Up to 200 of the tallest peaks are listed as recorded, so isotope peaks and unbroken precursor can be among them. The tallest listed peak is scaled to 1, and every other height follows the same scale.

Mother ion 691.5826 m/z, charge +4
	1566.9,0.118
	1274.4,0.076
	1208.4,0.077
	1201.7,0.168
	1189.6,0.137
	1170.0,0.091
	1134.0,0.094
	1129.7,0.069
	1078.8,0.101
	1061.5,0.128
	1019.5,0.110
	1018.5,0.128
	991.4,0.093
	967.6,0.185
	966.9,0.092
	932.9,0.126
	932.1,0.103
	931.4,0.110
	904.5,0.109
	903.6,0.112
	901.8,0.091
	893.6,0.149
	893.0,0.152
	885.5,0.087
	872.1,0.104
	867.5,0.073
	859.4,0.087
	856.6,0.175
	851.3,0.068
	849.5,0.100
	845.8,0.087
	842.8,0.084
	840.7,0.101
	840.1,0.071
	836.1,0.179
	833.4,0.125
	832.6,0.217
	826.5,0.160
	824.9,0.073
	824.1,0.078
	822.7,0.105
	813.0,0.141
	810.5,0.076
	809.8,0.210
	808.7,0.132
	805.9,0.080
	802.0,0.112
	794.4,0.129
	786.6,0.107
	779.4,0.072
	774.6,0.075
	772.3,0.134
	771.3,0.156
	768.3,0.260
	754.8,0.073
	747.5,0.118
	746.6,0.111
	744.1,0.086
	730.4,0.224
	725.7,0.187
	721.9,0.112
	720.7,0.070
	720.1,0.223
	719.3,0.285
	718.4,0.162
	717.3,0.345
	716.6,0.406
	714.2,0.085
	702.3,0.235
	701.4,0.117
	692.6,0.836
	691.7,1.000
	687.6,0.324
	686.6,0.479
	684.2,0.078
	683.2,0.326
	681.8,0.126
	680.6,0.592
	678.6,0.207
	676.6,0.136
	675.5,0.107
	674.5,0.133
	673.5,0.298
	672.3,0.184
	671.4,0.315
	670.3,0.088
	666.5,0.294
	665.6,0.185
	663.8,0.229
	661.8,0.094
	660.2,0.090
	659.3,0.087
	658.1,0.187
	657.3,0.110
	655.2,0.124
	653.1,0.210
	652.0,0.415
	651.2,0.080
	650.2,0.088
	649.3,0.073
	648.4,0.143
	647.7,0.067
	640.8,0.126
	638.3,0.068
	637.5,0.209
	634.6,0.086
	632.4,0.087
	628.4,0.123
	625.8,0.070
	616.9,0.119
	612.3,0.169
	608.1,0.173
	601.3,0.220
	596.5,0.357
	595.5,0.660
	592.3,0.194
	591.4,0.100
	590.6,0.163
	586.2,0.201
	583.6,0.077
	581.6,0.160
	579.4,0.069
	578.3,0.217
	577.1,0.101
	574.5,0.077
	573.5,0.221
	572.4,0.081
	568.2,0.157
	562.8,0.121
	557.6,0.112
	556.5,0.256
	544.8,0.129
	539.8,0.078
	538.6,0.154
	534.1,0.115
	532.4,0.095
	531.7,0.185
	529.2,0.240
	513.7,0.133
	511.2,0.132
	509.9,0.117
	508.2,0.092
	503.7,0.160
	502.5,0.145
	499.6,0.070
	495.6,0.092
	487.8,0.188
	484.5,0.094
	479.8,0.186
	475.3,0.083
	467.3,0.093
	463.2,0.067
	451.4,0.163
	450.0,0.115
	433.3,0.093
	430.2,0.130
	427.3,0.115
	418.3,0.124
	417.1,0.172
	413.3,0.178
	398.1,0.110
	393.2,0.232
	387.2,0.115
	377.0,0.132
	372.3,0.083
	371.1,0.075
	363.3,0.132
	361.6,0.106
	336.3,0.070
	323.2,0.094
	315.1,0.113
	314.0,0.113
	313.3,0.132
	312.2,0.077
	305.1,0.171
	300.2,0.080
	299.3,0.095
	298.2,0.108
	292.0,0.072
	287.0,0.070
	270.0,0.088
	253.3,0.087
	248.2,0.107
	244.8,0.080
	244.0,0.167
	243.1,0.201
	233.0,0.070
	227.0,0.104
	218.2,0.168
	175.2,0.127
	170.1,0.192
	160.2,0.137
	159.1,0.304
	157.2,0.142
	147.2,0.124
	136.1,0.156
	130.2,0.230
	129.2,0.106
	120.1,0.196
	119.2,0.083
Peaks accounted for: 147.2 (y1), 218.2 (y2), 475.3 (y5), 719.3 (y7), 832.6 (y8), 903.6 (y9), 1018.5 (y10), 393.2 (b6^2), 1061.5 (b8), 595.5 (b9^2), 652.0 (b10^2), 716.6 (b11^2), 809.8 (b12^2), 1189.6 (b9 or y20^2), 120.1 (immonium F), 136.1 (immonium Y), 159.1 (immonium W), 833.4 (y8+i)
Likeliest peptide: HFTHDFLYQLEWQDALEDGSLAK
P(correct): 0.99
Error: +1.3 ppm | Matched intensity: 13% | Cleavages seen: 13 of 22 | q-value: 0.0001 | Measured neutral mass: 2762.301 Da | Residues the ladder does not order: H1-F6, L7-Y8, E17-D18, G19-L21

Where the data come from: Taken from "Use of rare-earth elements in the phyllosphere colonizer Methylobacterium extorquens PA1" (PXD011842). The biological material was derived from Methylorubrum extorquens PA1. The sample: strain: PA1; material: bacterial cells; setting: in planta (Arabidopsis thaliana phyllosphere). For digestion, trypsin was used. Instrument: Orbitrap Fusion, HCD. Fragment m/z values are accurate only to about 0.5.